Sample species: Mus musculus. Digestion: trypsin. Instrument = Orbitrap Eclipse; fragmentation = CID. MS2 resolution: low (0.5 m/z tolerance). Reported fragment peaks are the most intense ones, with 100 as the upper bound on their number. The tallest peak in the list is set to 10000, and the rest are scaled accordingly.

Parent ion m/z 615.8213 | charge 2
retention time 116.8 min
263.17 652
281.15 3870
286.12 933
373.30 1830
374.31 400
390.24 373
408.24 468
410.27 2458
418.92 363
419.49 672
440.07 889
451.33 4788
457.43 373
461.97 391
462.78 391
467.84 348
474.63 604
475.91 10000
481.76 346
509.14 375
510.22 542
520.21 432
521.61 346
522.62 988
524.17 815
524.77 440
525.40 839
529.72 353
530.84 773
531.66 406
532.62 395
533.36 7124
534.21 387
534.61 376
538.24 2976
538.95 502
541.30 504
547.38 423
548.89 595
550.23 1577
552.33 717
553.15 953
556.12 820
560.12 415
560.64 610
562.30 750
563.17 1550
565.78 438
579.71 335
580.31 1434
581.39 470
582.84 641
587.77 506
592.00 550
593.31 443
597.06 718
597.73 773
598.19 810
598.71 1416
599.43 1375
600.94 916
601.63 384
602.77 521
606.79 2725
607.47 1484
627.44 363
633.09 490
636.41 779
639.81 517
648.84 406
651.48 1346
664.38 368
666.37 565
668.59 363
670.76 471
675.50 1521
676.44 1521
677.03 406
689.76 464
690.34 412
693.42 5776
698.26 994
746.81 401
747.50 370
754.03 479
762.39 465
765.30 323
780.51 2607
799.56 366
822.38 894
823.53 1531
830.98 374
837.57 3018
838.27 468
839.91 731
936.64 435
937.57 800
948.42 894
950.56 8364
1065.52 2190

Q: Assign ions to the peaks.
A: 263.17 = y2-H2O, 281.15 = y2, 451.33 = y4, 538.24 = y5, 552.33 = a3, 562.30 = b3-H2O, 580.31 = b3, 581.39 = b3 isotope, 606.79 = precursor-H2O 2+, 651.48 = y6, 675.50 = b4-H2O, 693.42 = b4, 762.39 = b5-H2O, 780.51 = b5, 837.57 = b6, 950.56 = b7, 1065.52 = b8

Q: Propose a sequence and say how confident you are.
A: [TMTpro]-SGMISGLDF
Probability correct: 0.99

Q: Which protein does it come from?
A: Electrogenic aspartate/glutamate antiporter SLC25A12, mitochondrial (Slc25a12, Q8BH59), residues 174 to 182.

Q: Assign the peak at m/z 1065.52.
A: The annotation at m/z 1065.52 is b8, which stands for the first 8 residues (SGMISGLD), charge 1+.

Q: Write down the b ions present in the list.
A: b3, b4, b5, b6, b7 and b8.

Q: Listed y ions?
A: y2, y4, y5 and y6.